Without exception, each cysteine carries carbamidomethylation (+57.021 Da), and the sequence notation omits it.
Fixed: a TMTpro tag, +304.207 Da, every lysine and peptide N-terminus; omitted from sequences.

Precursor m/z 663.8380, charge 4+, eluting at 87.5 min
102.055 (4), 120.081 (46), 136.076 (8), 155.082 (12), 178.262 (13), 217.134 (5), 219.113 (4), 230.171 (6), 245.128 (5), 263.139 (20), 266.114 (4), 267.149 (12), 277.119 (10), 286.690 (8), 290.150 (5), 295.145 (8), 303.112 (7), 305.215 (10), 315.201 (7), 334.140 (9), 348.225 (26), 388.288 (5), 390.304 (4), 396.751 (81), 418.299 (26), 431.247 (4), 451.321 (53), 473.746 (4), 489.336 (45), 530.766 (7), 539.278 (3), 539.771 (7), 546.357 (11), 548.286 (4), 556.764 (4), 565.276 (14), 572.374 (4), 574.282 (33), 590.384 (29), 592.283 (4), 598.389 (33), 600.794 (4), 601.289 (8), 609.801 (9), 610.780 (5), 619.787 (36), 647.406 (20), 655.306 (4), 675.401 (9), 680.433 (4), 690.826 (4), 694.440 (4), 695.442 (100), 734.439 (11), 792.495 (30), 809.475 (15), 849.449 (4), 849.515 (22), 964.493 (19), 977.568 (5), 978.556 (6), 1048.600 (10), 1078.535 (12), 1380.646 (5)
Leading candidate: LATGSDDNCAAFFEGPPFK 99%
Molecular formula: C107[13C]14H180N24[15N]4O36S | Monoisotopic mass: 2651.3187 Da | Intensity explained: 70% | Cleavages seen: 14 of 18 | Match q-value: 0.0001 | Protein match: WD repeat-containing protein 1 (Wdr1, O88342) | Location: 162-180 | Organism: Mus musculus | Precursor neutral mass: 2651.323 Da
Peak assignments: 102.055 [Imm-E]; 120.081 [Imm-F]; 155.082 [GP internal]; 217.134 [PF-CO internal]; 219.113 [AF internal]; 245.128 [PF internal]; 267.149 [FF-CO internal]; 277.119 [FE internal]; 290.150 [AAF internal]; 295.145 [FF internal]; 303.112 [CAA internal]; 305.215 [whole tag]; 334.140 [FEG internal]; 348.225 [y3^2+]; 390.304 [a1]; 396.751 [y4^2+]; 418.299 [b1]; 451.321 [y1]; 489.336 [b2]; 572.374 [b3-H2O]; 590.384 [b3]; 598.389 [y2]; 647.406 [b4]; 695.442 [y3]; 734.439 [b5]; 792.495 [y4]; 849.515 [y5]; 964.493 [b7]; 978.556 [y6]; 1078.535 [b8]; 1380.646 [b11]

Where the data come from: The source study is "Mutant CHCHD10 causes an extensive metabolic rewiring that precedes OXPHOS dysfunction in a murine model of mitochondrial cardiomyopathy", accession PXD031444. Organism(s): Mus musculus. Experimental condition: material: heart. The peptides result from digestion with trypsin. Acquisition details: instrument Orbitrap Fusion Lumos, fragmentation HCD.